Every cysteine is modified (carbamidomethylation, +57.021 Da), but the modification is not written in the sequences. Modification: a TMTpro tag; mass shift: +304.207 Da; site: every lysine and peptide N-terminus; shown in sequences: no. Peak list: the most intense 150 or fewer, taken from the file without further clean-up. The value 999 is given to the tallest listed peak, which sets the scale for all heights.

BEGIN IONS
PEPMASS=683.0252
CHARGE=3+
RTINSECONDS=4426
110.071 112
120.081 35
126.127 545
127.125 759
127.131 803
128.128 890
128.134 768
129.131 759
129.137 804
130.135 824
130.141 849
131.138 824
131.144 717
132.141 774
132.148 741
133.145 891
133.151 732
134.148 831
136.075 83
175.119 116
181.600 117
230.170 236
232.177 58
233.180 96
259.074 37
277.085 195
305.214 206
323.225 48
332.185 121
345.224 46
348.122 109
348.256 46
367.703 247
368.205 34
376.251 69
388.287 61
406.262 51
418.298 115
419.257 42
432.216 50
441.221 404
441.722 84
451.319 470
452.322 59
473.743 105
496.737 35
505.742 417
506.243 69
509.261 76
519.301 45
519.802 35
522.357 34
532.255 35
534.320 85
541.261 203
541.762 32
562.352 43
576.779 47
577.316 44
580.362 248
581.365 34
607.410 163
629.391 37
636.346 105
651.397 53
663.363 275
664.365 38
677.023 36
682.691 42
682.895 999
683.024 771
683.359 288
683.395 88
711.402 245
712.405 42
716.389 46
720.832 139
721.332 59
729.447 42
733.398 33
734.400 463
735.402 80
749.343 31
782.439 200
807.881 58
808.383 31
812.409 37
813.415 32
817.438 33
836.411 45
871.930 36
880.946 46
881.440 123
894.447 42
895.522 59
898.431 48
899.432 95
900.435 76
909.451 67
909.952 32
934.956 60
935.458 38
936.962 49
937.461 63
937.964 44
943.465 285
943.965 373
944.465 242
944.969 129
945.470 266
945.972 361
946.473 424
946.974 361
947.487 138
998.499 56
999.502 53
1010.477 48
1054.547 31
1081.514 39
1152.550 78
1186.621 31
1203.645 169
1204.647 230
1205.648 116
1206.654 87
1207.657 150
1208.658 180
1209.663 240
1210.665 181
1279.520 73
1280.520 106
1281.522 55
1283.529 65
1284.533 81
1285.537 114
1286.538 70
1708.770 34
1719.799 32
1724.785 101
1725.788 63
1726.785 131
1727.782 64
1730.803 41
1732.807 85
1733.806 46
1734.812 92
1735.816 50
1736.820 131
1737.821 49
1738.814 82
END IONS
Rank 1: TQEAM[Oxidation]EAALAMEK (firm, 99%)
Calculated monoisotopic mass: 2046.0623 Da; Order not fixed by the main ion series: none
Peak assignments:
mz,ion
451.319,y1
580.362,y2
711.402,y3
782.439,y4
895.522,y5
519.301,y7(2+)
406.262,b1
534.320,b2
663.363,b3
734.400,b4
881.440,b5
1010.477,b6
1081.514,b7
1152.550,b8
562.352,y2-H2O
812.409,y12-H2O(2+)
716.389,b4-H2O
817.438,b5-CH4SO
946.473,b6-CH4SO
677.023,prec-H2O(3+)
683.024,prec(3+)
348.122,int(EAM[Oxidation])
305.214,cleaved tag
126.127,tag reporter
127.125,tag reporter
127.131,tag reporter
128.128,tag reporter
128.134,tag reporter
129.131,tag reporter
129.137,tag reporter
130.135,tag reporter
130.141,tag reporter
131.138,tag reporter
131.144,tag reporter
132.141,tag reporter
132.148,tag reporter
133.145,tag reporter
133.151,tag reporter
134.148,tag reporter
452.322,y1 isotope
519.802,y7(2+) isotope
581.365,y2 isotope
664.365,b3 isotope
683.359,prec(3+) isotope
712.405,y3 isotope
735.402,b4 isotope

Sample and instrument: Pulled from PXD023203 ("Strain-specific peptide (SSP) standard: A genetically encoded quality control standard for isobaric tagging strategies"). Taxon: Mus musculus. The sample: material: liver; mixed channels: liver from 8 mouse strains (129S1/SvImJ, A/J, C57BL/6J, CAST/EiJ, NOD/ShiLtJ, NZO/HlLtJ, PWK/PhJ, WSB/EiJ). enzyme=trypsin. MS/MS on Orbitrap Eclipse, fragmentation by HCD.